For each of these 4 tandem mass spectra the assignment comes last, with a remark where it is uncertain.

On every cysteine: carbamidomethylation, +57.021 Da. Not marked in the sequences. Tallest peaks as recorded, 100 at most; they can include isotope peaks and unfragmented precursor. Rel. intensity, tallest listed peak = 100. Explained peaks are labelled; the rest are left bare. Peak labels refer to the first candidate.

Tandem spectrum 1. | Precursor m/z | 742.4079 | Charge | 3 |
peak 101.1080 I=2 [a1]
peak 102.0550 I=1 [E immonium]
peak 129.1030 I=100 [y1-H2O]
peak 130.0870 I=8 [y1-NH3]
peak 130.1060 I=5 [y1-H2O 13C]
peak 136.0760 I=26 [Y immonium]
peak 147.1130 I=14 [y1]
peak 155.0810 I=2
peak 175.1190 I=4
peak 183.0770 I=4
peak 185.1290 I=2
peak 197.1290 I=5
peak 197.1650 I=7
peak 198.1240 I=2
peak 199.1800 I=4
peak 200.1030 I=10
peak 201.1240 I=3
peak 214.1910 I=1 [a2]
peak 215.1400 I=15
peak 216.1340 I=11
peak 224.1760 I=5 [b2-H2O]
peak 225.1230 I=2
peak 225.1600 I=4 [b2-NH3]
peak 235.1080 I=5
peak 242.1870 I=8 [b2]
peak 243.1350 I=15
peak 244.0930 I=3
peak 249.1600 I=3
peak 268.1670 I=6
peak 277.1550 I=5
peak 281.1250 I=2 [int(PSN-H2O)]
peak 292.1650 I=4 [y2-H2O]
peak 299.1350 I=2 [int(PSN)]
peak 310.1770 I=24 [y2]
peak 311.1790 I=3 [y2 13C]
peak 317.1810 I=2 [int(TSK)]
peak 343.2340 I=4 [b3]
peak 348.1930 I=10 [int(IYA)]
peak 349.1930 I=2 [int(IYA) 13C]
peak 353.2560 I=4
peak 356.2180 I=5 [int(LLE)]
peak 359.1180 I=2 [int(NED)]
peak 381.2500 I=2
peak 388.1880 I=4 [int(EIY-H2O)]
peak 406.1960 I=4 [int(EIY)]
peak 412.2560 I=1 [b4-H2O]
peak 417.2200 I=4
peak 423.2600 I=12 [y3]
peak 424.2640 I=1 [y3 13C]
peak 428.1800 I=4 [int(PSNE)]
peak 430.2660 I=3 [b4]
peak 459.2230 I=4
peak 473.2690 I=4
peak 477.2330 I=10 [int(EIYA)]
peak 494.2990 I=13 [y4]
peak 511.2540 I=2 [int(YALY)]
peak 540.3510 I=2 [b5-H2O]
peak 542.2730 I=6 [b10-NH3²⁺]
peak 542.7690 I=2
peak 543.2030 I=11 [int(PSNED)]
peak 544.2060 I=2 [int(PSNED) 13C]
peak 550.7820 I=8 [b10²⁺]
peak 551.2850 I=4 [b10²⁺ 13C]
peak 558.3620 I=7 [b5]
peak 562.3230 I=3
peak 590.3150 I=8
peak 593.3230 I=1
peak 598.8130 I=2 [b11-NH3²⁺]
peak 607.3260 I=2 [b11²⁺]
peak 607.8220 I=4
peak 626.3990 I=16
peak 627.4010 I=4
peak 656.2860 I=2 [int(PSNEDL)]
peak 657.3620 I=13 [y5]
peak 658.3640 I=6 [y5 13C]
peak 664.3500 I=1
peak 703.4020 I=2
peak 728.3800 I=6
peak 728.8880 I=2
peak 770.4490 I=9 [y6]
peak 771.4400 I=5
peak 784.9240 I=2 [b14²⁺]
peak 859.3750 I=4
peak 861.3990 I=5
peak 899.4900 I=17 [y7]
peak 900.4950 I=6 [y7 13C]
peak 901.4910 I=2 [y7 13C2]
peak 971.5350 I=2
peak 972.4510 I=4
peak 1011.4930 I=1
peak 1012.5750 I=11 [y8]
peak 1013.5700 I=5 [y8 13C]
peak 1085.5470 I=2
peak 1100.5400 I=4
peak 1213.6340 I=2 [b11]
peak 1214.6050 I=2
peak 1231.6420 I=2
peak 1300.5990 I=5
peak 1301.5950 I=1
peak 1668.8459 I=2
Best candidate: KLTSKPSNEDLLEIYALYK [99%]
Modified residues: none | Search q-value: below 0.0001 | Organism: Neurospora crassa | Neutral mass: 2224.202 Da | Order not fixed by the main ion series: K1-L2, P6-D10

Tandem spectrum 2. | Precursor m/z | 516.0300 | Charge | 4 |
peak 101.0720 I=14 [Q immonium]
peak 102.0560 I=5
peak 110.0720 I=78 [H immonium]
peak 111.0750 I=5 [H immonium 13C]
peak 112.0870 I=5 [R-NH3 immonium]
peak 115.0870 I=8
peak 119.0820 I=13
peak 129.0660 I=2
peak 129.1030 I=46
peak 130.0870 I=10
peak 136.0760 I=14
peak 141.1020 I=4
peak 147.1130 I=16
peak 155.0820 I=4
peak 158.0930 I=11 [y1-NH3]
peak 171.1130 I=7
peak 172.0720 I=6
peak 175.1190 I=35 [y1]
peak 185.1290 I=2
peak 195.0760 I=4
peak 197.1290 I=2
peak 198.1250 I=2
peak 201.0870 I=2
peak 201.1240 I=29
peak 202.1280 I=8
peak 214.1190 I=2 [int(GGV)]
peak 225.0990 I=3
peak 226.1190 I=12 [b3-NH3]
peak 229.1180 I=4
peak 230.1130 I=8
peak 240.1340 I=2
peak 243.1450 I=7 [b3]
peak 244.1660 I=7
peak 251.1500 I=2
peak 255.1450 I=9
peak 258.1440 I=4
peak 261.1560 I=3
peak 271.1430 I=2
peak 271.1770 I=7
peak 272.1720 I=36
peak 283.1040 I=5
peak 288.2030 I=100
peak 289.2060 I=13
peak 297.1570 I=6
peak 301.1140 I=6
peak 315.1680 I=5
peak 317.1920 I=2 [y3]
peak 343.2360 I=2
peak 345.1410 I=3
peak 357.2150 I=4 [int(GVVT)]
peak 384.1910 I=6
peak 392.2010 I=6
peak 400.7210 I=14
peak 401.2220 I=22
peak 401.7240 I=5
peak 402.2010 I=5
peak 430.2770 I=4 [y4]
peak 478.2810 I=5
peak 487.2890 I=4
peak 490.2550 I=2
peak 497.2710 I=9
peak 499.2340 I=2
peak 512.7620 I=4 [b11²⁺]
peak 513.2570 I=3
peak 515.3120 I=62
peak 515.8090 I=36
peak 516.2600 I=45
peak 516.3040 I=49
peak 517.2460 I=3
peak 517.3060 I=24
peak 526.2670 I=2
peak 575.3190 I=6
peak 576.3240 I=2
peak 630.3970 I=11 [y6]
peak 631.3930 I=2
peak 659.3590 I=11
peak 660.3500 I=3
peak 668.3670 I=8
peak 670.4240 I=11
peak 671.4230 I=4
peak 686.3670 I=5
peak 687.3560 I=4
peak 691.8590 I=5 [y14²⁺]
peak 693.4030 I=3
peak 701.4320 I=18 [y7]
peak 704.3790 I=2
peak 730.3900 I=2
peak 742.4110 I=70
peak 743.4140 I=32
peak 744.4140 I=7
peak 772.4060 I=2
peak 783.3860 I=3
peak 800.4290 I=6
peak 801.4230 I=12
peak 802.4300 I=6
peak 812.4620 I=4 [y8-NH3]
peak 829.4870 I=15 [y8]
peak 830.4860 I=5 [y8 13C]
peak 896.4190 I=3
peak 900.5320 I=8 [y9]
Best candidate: KGGVVTHSSGNHAQALSLAAR [99%]
Modified residues: none | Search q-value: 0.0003 | Organism: Neurospora crassa | Neutral mass: 2060.091 Da | Order not fixed by the main ion series: K1-G3, V4-H7, S8-N11, L16-S17

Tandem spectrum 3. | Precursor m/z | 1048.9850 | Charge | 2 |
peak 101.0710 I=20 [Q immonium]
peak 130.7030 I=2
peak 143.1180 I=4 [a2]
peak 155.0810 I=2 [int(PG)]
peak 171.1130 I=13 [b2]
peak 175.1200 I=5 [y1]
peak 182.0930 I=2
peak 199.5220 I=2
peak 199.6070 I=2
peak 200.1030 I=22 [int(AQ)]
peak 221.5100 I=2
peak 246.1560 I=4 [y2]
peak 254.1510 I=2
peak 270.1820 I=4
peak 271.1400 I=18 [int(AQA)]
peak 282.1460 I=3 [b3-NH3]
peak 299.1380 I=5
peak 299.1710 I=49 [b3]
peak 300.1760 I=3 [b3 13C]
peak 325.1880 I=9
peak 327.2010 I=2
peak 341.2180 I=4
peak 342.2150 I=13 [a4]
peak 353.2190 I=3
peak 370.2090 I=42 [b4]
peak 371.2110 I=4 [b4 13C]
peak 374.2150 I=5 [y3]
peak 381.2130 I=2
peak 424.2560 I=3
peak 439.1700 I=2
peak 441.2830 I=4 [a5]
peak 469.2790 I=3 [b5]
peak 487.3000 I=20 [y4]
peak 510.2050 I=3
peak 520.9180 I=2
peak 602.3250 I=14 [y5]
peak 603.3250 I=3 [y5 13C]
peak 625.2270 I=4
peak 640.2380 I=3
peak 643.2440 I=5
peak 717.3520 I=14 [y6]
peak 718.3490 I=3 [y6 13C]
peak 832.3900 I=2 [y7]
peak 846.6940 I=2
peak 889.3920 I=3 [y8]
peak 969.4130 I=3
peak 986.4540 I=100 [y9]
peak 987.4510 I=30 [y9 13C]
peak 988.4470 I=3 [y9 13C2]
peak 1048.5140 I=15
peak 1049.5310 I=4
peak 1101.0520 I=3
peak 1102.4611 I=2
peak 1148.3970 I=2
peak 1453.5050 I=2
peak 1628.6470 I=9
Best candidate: VAQAVGGGGGGGGADPGDDDLQAR [99%]
Modified residues: none | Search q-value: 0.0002 | Organism: Neurospora crassa | Neutral mass: 2095.955 Da | Order not fixed by the main ion series: V1-A2, G6-D15

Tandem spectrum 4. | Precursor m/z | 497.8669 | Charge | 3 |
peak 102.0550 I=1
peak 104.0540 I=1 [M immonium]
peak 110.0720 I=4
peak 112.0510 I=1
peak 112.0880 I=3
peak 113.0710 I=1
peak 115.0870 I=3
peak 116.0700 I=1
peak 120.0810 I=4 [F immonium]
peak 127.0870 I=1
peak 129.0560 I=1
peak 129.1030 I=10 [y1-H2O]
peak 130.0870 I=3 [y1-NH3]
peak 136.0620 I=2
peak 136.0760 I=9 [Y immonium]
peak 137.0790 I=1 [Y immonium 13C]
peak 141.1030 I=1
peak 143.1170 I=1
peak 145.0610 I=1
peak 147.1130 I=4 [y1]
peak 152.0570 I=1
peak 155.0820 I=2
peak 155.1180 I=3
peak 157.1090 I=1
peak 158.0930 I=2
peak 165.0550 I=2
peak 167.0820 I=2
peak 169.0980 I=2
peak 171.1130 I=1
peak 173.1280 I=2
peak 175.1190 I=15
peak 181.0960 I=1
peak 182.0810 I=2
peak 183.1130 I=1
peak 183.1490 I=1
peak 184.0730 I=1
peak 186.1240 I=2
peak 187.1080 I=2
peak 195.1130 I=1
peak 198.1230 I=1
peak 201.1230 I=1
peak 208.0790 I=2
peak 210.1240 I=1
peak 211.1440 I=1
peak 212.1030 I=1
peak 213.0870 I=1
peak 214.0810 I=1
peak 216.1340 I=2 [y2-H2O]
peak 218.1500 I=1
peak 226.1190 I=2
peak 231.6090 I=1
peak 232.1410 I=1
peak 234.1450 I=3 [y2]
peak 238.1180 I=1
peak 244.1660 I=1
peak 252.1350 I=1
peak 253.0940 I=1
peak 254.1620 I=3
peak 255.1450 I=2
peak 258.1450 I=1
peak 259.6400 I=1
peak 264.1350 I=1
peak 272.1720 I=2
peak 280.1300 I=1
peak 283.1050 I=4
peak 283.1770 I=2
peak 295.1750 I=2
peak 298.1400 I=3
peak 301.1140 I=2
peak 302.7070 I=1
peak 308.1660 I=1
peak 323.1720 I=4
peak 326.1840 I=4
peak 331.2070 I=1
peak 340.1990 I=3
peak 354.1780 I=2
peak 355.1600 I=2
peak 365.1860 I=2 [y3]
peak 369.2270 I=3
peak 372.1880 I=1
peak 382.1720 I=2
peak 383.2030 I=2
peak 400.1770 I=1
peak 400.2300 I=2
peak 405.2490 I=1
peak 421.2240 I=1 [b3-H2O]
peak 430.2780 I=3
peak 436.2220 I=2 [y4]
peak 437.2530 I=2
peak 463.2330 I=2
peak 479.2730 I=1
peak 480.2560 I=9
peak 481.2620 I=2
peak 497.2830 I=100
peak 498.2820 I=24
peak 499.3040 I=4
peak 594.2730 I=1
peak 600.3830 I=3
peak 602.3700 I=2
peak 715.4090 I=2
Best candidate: KYFDSGDY[+79.9663]AMSK [50%] / KYFDS[+79.9663]GDYAMSK [30%] / KY[+79.9663]FDSGDYAMSK [10%]
Too few site-determining ions to place the modification firmly.
Organism: Neurospora crassa | Neutral mass: 1490.579 Da

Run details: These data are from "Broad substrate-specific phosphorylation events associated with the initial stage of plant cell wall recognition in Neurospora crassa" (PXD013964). organism=Neurospora crassa. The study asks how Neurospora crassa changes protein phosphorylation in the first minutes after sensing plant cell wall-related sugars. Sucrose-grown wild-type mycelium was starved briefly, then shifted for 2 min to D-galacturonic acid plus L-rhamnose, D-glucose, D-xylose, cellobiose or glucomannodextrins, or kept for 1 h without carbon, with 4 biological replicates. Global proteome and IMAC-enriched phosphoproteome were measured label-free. Digestion of the proteins employed trypsin. Which instrument? Q Exactive.